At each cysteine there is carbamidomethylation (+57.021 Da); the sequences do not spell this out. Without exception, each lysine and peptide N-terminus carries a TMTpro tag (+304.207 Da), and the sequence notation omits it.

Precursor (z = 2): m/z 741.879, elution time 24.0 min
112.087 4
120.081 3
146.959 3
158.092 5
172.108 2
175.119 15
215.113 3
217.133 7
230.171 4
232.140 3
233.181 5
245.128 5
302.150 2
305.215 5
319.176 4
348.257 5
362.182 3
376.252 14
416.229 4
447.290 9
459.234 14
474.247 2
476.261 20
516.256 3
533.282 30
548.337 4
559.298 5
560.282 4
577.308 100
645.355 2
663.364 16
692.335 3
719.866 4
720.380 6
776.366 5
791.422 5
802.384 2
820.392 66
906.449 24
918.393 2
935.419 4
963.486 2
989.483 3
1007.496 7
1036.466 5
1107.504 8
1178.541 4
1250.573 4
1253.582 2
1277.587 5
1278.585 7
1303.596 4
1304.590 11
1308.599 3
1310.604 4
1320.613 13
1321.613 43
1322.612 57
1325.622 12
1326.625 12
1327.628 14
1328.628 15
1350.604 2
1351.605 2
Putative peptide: AATDGADTPFGR
Reliability: near certain
Modified residues: only the fixed ones; Molecular formula: C57[13C]7H100N16[15N]2O22; Matched intensity: 58%; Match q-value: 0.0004; From protein: RelA-associated inhibitor (PPP1R13L, Q8WUF5); Taxon: Homo sapiens; Observed mass: 1481.743 Da; Stretches of unproven order: P9-F10
Labelled peaks:
- R-NH3 immonium, 112.087
- F immonium, 120.081
- y_1-NH3, 158.092
- y_1, 175.119
- y_2-NH3, 215.113
- internal PF-CO, 217.133
- y_2, 232.140
- internal PF, 245.128
- internal PFG, 302.150
- whole tag, 305.215
- a_1, 348.257
- y_3-NH3, 362.182
- b_1, 376.252
- b_2, 447.290
- y_4-NH3, 459.234
- y_4, 476.261
- b_3, 548.337
- y_5-H2O, 559.298
- y_5-NH3, 560.282
- y_5, 577.308
- b_4-H2O, 645.355
- b_4, 663.364
- y_6, 692.335
- b_5, 720.380
- b_6, 791.422
- y_8-H2O, 802.384
- y_8, 820.392
- b_7, 906.449
- y_9-NH3, 918.393
- y_9, 935.419
- b_8-H2O, 989.483
- b_8, 1007.496
- y_10, 1036.466
- y_11, 1107.504

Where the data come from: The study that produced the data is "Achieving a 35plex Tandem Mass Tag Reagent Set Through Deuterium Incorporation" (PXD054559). Sample species: Homo sapiens. Sample details: material: cells. Proteins were proteolysed with trypsin. Spectra were acquired by HCD fragmentation.